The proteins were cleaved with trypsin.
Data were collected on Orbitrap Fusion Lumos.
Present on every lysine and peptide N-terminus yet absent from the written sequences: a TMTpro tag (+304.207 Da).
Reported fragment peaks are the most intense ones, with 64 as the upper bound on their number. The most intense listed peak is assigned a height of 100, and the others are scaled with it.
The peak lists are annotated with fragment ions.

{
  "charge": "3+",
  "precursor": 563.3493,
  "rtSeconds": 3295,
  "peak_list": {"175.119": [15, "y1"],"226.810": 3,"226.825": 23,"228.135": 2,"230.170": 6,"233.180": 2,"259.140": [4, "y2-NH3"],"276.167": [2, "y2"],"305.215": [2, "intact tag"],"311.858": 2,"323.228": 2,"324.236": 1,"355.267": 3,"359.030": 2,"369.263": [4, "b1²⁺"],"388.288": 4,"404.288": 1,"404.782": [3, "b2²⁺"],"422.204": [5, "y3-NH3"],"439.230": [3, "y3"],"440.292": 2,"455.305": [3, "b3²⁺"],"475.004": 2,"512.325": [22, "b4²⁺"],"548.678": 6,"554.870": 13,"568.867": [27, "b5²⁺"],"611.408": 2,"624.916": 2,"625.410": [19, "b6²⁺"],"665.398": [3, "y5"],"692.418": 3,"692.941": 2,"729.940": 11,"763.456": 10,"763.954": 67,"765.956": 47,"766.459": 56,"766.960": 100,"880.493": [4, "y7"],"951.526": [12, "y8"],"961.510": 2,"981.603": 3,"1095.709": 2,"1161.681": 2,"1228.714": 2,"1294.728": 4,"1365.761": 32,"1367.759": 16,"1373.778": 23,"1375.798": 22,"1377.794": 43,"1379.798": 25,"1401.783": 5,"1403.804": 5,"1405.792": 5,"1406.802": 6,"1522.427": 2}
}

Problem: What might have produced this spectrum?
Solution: KATNLLYTR
Conf.: 0.99

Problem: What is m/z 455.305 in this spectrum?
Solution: m/z 455.305 is labelled b3²⁺, which refers to the first 3 residues (KAT), charge 2+.

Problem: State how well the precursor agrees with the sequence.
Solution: The computed m/z is 563.3499; the error is therefore -1.0 ppm.

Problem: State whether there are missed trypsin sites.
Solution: Missed after K1; count 1.

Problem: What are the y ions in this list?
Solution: y1, y2, y3, y5, y7 and y8.